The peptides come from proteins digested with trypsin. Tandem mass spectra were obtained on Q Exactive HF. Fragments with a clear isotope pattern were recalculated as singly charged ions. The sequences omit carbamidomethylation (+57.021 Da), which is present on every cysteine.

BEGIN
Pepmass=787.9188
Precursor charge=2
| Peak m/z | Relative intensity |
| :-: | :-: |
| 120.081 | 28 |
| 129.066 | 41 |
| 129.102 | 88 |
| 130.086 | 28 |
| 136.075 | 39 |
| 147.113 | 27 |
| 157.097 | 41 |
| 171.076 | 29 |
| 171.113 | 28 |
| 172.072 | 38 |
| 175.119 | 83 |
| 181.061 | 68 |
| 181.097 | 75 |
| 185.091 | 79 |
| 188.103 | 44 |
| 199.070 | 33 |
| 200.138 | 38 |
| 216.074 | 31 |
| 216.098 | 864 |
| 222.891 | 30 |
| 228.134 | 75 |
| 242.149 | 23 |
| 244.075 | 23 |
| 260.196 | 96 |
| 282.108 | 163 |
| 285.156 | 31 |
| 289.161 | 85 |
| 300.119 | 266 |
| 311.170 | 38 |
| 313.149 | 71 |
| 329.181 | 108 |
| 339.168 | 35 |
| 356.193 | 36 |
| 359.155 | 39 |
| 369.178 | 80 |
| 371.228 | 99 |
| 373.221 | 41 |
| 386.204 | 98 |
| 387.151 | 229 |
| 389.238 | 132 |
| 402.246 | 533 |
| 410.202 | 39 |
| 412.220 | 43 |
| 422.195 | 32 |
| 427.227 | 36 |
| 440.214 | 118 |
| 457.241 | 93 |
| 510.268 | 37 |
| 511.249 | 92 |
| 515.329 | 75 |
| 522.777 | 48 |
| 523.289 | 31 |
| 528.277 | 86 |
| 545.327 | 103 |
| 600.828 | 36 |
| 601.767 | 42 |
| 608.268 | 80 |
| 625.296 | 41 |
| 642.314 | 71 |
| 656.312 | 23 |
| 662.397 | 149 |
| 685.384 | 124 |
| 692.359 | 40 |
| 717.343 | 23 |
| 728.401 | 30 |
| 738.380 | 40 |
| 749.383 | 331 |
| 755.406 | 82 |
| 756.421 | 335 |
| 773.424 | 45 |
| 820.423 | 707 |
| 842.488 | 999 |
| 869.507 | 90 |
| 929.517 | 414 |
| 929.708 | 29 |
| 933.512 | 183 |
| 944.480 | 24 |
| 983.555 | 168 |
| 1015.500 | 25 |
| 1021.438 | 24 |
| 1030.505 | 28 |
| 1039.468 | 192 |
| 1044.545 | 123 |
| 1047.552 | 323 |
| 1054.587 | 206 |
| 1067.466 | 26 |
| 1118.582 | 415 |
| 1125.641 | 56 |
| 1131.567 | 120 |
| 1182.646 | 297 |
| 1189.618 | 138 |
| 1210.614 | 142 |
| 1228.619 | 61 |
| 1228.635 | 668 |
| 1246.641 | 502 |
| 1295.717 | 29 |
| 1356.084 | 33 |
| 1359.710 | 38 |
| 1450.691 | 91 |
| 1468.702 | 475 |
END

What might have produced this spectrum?
TNLGAANIAGM(+15.99)GVELK
Estimated confidence: probable, 90%
Alternatives: none close

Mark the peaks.
  129.07 int GA
  129.10 y1-H2O
  130.09 y1-NH3
  147.11 y1
  157.10 int GV
  171.11 int LG
  188.10 a2
  199.07 b2-NH3
  200.14 int NL-CO
  216.10 b2
  228.13 int NL
  242.15 int LGA
  260.20 y2
  285.16 int NLG
  311.17 b3-H2O
  329.18 b3
  356.19 int NLGA
  369.18 b4-NH3
  371.23 y3-H2O
  386.20 b4
  389.24 y3
  440.21 b5-NH3
  457.24 b5
  510.27 b6-H2O
  511.25 b6-NH3
  528.28 b6
  545.33 y5
  625.30 b7-NH3
  642.31 b7
  685.38 y7-CH4SO
  692.36 y6
  738.38 b8-NH3
  749.38 y7
  755.41 b8
  756.42 y8-CH4SO
  820.42 y8
  869.51 y9-CH4SO
  933.51 y9
  983.56 y10-CH4SO
  1030.51 b11
  1047.55 y10
  1054.59 y11-CH4SO
  1118.58 y11
  1182.65 y13-CH4SO
  1189.62 y12
  1228.64 y13-H2O
  1246.64 y13
  1359.71 y14

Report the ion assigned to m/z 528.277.
m/z 528.277 is due to b6, that is, the first 6 residues (TNLGAA), charge 1+.

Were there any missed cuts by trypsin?
No missed sites.